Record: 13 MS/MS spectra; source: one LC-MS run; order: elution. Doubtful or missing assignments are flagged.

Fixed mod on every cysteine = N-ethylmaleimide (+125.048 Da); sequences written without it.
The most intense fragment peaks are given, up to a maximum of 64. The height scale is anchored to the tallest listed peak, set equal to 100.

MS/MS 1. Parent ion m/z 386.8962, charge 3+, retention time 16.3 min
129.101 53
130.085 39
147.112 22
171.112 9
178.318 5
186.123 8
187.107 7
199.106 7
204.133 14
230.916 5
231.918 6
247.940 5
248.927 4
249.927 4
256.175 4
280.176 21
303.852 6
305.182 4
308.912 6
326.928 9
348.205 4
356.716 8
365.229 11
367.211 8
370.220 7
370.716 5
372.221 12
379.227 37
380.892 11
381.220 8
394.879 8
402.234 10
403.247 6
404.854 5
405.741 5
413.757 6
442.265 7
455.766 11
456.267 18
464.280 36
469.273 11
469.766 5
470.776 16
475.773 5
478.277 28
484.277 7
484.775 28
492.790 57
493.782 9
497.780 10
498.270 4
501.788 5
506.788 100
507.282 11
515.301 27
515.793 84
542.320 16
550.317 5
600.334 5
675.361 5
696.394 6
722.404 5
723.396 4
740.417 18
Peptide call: RVFRPTPTGK (prob. 99%)
Identified fragments: {"y1": 147.112, "y2": 204.133, "y3": 305.182, "y4": 402.234, "y6": 600.334, "y9++": 501.788, "b2": 256.175, "b3": 403.247, "b4++": 280.176, "b6++": 379.227, "b8++": 478.277, "b9++": 506.788, "y1-H2O": 129.101, "y1-NH3": 130.085, "y2-H2O": 186.123, "y2-NH3": 187.107, "y9-H2O++": 492.790, "b4-NH3": 542.320, "b6-NH3": 740.417, "b6-H2O++": 370.220, "b6-NH3++": 370.716, "b8-H2O++": 469.273, "b8-NH3++": 469.766, "b9-H2O++": 497.780, "b9-NH3++": 498.270, "p-H2O+++": 380.892, "p-NH3+++": 381.220, "int PT-CO": 171.112, "int PT": 199.106}

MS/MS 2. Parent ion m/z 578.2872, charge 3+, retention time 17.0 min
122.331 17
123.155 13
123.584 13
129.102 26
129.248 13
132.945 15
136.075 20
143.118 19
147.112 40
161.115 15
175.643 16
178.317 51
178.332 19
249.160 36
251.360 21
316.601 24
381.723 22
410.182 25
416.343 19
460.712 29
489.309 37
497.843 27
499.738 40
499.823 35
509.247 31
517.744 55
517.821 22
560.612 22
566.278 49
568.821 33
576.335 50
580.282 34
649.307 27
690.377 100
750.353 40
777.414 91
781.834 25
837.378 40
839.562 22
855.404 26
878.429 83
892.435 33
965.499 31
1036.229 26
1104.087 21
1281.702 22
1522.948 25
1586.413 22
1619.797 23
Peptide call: NTHGVASTSTSNSTQIK (prob. 99%)
Identified fragments: {"y1": 147.112, "y4": 489.309, "y5": 576.335, "y6": 690.377, "y7": 777.414, "y9": 965.499, "b4": 410.182, "b5": 509.247, "b6": 580.282, "b9": 855.404, "y1-H2O": 129.102, "b7-H2O": 649.307, "b8-H2O": 750.353, "b9-H2O": 837.378}

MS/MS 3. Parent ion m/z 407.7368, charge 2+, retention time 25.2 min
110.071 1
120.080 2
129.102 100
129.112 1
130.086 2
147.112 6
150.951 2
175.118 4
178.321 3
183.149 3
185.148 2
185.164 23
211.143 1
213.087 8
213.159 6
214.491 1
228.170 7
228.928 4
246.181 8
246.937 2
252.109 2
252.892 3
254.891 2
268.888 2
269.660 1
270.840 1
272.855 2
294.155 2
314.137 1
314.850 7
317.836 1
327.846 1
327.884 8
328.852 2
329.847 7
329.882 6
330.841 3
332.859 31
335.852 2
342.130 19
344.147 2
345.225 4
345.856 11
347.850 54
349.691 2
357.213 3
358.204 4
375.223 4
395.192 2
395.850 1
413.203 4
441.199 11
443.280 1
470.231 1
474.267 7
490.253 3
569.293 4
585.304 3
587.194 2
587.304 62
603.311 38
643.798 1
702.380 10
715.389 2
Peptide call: no peptide assigned

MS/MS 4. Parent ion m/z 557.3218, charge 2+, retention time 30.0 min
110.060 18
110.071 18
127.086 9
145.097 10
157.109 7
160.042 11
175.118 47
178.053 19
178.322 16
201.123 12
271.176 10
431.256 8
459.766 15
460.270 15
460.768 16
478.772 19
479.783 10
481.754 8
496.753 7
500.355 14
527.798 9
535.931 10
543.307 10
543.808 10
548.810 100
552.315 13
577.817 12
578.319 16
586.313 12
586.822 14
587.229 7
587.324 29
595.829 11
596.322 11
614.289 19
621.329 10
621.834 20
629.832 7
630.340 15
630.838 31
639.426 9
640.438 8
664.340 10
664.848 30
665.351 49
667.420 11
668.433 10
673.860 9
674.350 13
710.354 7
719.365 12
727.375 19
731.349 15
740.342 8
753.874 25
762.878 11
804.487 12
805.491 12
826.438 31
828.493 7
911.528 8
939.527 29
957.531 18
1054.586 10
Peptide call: REQAEIVIR (prob. 90%)
Identified fragments: {"y1": 175.118, "y4": 500.355, "y7": 828.493, "y8": 957.531, "b5": 614.289, "b6": 727.375, "b7": 826.438, "b8": 939.527, "y1-H2O": 157.109, "y2-NH3": 271.176, "b6-NH3": 710.354, "a8": 911.528, "p-NH3++": 548.810}

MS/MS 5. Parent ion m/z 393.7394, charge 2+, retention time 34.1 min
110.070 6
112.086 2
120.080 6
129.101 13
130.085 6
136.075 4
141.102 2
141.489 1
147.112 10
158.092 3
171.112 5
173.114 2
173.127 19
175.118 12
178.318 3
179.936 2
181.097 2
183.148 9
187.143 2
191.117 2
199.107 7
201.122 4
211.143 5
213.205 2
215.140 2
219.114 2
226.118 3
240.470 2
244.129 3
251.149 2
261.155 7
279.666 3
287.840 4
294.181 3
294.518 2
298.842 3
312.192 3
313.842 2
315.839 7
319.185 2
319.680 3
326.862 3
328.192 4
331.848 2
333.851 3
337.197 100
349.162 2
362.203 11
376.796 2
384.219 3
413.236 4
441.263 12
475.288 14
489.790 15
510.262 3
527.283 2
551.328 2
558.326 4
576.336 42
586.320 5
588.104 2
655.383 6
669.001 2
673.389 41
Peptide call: LPTLTNK (prob. 95%)
Identified fragments: {"y1": 147.112, "y2": 261.155, "y3": 362.203, "y4": 475.288, "y5": 576.336, "y6": 673.389, "y6++": 337.197, "b2": 211.143, "b3": 312.192, "y1-H2O": 129.101, "y1-NH3": 130.085, "y2-NH3": 244.129, "y5-H2O": 558.326, "y5-H2O++": 279.666, "y6-H2O": 655.383, "y6-H2O++": 328.192, "b3-H2O": 294.181, "a2": 183.148, "int PT-CO": 171.112, "int PT-H2O": 181.097, "int TL-CO": 187.143, "int PT": 199.107, "int TL": 215.140, "int PTLT": 413.236, "int PTLTN": 527.283}

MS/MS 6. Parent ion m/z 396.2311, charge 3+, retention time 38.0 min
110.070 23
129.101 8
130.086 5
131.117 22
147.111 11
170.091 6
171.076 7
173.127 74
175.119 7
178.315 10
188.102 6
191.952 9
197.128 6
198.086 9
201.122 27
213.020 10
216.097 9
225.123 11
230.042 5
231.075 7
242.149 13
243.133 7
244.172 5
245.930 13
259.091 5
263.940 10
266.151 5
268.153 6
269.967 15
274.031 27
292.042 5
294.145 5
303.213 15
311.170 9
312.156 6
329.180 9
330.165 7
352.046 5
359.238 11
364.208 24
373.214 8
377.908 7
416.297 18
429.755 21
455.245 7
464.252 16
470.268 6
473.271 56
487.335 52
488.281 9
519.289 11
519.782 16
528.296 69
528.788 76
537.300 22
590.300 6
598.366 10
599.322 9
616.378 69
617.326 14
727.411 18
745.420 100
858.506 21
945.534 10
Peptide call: IQSLEEAIRK (prob. 99%)
Identified fragments: {"y1": 147.111, "y2": 303.213, "y3": 416.297, "y4": 487.335, "y4++": 244.172, "y5": 616.378, "y6": 745.420, "y6++": 373.214, "y7": 858.506, "y7++": 429.755, "y8": 945.534, "y8++": 473.271, "y9++": 537.300, "b2": 242.149, "b3": 329.180, "y1-H2O": 129.101, "y1-NH3": 130.086, "y5-H2O": 598.366, "y6-H2O": 727.411, "y6-H2O++": 364.208, "y9-H2O++": 528.296, "y9-NH3++": 528.788, "b2-NH3": 225.123, "b3-H2O": 311.170, "b3-NH3": 312.156, "int SL-CO": 173.127, "int QS-CO": 188.102, "int QS-H2O": 198.086, "int SL": 201.122, "int QS": 216.097, "int LE": 243.133, "int EE": 259.091, "int SLE": 330.165, "int EAIR": 470.268}

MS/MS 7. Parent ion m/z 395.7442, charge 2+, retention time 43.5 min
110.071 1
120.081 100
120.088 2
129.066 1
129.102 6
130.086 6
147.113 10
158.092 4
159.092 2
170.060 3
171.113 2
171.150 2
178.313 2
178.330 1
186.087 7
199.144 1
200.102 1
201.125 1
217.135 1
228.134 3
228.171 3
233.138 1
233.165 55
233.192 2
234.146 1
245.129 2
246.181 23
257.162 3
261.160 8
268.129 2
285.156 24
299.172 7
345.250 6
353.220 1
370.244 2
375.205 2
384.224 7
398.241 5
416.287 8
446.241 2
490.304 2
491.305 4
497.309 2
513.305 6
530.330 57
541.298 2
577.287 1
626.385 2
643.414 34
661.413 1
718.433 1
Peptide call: FLNAVVK (prob. 95%)
Identified fragments: {"y1": 147.113, "y2": 246.181, "y3": 345.250, "y4": 416.287, "y5": 530.330, "y6": 643.414, "b2": 261.160, "b3": 375.205, "b4": 446.241, "y1-H2O": 129.102, "y1-NH3": 130.086, "y2-H2O": 228.171, "y5-NH3": 513.305, "y6-NH3": 626.385, "a2": 233.165, "int NA-CO": 158.092, "int AV": 171.113, "int VV-CO": 171.150, "int NA": 186.087, "int VV": 199.144, "int LN": 228.134, "int NAV": 285.156, "int LNA": 299.172, "int NAVV": 384.224, "int LNAV": 398.241, "immonium F": 120.081}

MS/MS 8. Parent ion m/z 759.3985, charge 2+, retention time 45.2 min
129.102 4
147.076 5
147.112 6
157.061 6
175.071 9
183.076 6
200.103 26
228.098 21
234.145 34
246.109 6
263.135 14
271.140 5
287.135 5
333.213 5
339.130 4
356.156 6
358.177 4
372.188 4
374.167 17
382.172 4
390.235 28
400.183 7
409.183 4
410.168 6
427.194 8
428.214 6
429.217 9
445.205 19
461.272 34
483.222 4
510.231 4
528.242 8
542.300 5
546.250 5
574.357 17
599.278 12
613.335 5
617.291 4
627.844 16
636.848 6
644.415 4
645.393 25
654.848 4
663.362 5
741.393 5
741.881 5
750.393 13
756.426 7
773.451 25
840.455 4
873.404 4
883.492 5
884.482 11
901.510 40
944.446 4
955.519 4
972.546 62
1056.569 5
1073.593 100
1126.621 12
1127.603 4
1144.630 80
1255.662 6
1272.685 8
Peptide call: unidentified

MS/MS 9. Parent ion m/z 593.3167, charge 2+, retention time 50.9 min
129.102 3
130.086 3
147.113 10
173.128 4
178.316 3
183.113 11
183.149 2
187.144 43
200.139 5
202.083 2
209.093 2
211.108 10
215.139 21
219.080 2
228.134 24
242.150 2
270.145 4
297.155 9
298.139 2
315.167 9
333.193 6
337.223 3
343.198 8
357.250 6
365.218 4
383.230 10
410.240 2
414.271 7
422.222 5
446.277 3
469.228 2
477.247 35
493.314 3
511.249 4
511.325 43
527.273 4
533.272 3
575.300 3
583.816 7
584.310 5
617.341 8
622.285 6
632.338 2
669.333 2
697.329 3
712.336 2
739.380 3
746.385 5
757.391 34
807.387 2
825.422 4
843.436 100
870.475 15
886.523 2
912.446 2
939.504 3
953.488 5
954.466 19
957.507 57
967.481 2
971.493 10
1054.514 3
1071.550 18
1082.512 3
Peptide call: TLQPEGNLWK (prob. 99%)
Identified fragments: {"y1": 147.113, "y2": 333.193, "y3": 446.277, "y5": 617.341, "y6": 746.385, "y7": 843.436, "y7++": 422.222, "y8": 971.493, "b2": 215.139, "b3": 343.198, "y1-H2O": 129.102, "y1-NH3": 130.086, "y7-H2O": 825.422, "y8-H2O": 953.488, "y8-NH3": 954.466, "y8-H2O++": 477.247, "a2": 187.144, "p-H2O++": 584.310, "int NL-CO": 200.139, "int NL": 228.134, "int LQ": 242.150, "int PEGNL": 511.249, "int PEGNLW": 697.329}

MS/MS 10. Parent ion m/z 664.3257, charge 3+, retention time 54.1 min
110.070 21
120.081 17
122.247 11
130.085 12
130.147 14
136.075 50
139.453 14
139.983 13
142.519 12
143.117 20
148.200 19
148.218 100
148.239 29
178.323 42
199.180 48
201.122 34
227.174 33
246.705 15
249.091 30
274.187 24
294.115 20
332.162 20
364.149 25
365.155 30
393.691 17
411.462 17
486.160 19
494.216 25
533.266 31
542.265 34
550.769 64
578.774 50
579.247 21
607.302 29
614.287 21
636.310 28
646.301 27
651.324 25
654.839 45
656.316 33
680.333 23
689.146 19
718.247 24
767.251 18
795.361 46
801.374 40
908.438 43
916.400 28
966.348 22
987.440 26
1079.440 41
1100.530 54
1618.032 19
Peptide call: LDRHEYPTALDFSGDVR (prob. 90%)
Identified fragments: {"y2": 274.187, "y5": 533.266, "y6": 680.333, "y7": 795.361, "y8": 908.438, "b5": 651.324, "b9++": 542.265, "b11++": 656.316, "y6-NH3++": 332.162, "a2": 201.122, "immonium H": 110.070, "immonium F": 120.081, "immonium Y": 136.075}

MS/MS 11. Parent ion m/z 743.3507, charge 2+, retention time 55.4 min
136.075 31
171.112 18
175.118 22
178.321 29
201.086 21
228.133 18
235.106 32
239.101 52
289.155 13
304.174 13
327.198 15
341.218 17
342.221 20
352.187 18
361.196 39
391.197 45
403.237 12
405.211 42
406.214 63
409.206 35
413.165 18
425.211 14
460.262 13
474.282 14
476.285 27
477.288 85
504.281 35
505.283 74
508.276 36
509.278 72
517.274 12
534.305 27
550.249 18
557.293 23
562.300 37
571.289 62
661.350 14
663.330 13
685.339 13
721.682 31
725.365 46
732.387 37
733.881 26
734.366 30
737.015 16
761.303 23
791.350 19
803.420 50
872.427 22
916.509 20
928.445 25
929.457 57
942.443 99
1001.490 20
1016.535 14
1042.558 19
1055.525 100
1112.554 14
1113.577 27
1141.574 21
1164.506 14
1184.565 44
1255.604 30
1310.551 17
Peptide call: unidentified

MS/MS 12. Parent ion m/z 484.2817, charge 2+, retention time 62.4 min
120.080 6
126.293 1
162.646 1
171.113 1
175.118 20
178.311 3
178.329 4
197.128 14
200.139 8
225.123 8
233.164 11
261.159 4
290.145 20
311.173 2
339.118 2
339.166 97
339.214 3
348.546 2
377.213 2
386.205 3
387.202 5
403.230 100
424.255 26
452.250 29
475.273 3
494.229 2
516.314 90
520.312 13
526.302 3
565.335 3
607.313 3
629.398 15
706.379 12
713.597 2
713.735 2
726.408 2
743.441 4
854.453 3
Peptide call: no confident match

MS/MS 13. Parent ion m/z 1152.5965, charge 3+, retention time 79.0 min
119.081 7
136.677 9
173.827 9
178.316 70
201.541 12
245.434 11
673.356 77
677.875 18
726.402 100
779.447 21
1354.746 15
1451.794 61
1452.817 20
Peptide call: SALHPSAPTSQSGLDGGGITGLPPPAVAFVPPGTSSK (prob. 60%)
Identified fragments: {"y7": 673.356, "y14": 1354.746, "y14++": 677.875, "y15": 1451.794, "y15++": 726.402}

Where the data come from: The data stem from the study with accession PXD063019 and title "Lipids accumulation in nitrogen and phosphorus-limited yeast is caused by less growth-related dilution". The study covers Yarrowia lipolytica and Rhodotorula toruloides. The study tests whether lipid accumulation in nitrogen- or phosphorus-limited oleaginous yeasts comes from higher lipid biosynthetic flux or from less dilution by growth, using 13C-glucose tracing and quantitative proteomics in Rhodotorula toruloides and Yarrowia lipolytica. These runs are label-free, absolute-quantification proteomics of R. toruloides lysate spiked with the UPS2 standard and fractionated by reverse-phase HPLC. Cryomilled cells lysed in SDS, reduced, NEM-alkylated, methanol-chloroform precipitated, UPS2 spiked, LysC/trypsin digested, medium-pH reverse-phase fractionated into 24 fractions; label-free DDA on nLC-1200 with Orbitrap Fusion Lumos, 90-min gradient. For digestion, trypsin was used. The fragments were produced by HCD.